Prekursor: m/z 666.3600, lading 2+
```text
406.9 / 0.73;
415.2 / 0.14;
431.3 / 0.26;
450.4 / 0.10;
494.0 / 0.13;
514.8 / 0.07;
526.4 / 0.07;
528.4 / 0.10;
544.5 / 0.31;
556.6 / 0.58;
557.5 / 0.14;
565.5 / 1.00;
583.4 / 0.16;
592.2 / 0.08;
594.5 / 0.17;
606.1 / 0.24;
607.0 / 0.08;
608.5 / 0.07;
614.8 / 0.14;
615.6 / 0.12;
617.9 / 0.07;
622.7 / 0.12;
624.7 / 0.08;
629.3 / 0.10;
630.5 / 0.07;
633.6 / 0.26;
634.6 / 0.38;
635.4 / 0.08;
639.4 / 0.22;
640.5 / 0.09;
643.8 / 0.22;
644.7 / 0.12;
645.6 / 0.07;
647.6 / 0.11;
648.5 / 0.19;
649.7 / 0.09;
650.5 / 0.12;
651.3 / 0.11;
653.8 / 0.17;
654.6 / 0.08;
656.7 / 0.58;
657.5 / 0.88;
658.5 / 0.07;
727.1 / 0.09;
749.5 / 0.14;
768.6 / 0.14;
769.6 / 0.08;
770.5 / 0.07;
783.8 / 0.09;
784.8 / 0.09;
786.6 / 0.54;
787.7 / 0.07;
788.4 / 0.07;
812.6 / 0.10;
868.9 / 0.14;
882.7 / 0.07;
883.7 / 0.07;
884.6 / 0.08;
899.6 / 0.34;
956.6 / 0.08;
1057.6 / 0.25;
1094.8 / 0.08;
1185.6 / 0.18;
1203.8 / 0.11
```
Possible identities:
1. SN[Deamidated]TELELLRQK: very high, 98%
Modified residues: deamidation on N2
Monoisotopic mass: 1330.7092 Da
Error: -2.8 ppm
Cleavages seen: 8 of 10
Taxon: Bacillus subtilis
Neutral mass: 1330.705 Da
Residues whose order the peaks leave open: S1-N2, E6-L7
Annotation:
m/z 431.3: y3 +RQK
m/z 544.5: y4 +L
m/z 786.6: y6 +EL
m/z 899.6: y7 +L
m/z 450.4: y7^2
m/z 514.8: y8^2 +E
m/z 565.5: y9^2 +T
m/z 788.4: b7
m/z 1057.6: b9 +LR
m/z 1185.6: b10 +Q
m/z 526.4: y4-H2O
m/z 768.6: y6-H2O
m/z 882.7: y7-NH3
m/z 415.2: b4-H2O
m/z 528.4: b5-H2O
m/z 884.6: b8-NH3
m/z 787.7: y6 iso1

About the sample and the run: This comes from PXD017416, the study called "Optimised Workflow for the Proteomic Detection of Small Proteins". Biological source: Bacillus subtilis subsp. subtilis str. 168. Recorded for this sample: strain: 168 trp+; material: cells (intracellular proteins); extract: Lys-C digest; method: LTQ Orbitrap Elite, CID. The spectra were recorded with CID fragmentation. Fragment m/z values are accurate only to about 0.5.